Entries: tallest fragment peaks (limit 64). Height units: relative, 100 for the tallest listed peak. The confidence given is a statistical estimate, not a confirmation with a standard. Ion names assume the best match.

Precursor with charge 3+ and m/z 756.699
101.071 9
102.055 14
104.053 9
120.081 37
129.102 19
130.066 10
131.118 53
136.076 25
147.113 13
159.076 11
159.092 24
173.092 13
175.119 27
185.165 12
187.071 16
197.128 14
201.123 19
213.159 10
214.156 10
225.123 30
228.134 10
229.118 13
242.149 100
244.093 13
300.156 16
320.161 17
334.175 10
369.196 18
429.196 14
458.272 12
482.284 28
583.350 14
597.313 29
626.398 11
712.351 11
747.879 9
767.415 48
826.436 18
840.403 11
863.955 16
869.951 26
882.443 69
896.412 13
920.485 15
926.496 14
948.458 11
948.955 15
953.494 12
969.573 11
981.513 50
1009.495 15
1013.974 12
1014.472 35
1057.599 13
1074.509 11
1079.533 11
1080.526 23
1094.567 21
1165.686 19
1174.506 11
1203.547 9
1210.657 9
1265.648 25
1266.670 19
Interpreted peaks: 175.119 y1 +R; 369.196 y3 +GH; 482.284 y4 +L; 597.313 y5 +D; 767.415 y7 +GI; 882.443 y8 +N[Deamidated]; 981.513 y9 +V; 1265.648 y12 +GNI; 948.458 y18 2+; 1013.974 y19 2+ +M; 242.149 b2 +LQ; 1174.506 b11; 225.123 b2-NH3; 214.156 a2; 101.071 imm(Q); 104.053 imm(M); 159.092 imm(W); 948.955 y18 2+ M+1
Peptide matches:
* LQMGGSDQWGNIVN[Deamidated]GIDLGHR (almost certain, 99%)
PTMs: deamidation on N14; Cleavages seen: 11 of 20; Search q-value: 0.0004; Residues whose order the peaks leave open: L1-Q2, G4-W9, G10-N11, G15-I16, G19-H20

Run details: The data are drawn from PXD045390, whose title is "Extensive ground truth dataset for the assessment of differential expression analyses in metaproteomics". Digested with trypsin. Mass spectrometer Orbitrap Exploris 480, fragmentation HCD.